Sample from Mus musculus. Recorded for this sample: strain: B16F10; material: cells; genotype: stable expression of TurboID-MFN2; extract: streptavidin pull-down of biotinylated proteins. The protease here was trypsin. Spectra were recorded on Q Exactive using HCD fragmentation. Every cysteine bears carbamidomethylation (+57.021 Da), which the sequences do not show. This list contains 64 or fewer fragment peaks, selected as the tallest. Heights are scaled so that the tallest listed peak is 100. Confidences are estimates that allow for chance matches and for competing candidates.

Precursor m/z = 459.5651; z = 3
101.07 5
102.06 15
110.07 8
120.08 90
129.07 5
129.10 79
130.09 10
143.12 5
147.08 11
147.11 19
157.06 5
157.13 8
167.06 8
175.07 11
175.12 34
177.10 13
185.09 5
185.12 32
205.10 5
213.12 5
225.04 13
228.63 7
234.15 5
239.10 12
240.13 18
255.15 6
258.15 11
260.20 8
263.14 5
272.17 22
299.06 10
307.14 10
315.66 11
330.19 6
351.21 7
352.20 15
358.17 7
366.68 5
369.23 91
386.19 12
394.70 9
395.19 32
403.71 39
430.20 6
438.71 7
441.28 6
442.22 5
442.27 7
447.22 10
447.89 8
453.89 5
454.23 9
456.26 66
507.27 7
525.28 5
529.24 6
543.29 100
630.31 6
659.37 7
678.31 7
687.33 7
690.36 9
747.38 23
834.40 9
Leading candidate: KEKEN(+0.98)GFSSPPR
Probability correct: 0.75
Could also be: none
Neutral mass: 1375.673 Da
Annotation:
y5: 543.29
y3: 369.23
immonium F: 120.08
y4: 456.26
y1: 175.12
y3++: 185.12
y7: 747.38
y2: 272.17
b2-H2O: 240.13
immonium E: 102.06
y3-NH3: 352.20
int(GF-CO): 177.10
int(SS-CO): 147.08
b5++: 315.66
b2: 258.15
int(SS): 175.07
b5-NH3++: 307.14
y6: 690.36
b7: 834.40
y3-H2O: 351.21
y4++: 228.63
b6: 687.33
b5: 630.31
y2-NH3: 255.15
y5-H2O: 525.28
y5-H2O++: 263.14
parent-NH3+++: 453.89
int(SP): 185.09
int(GF): 205.10
int(SS-H2O): 157.06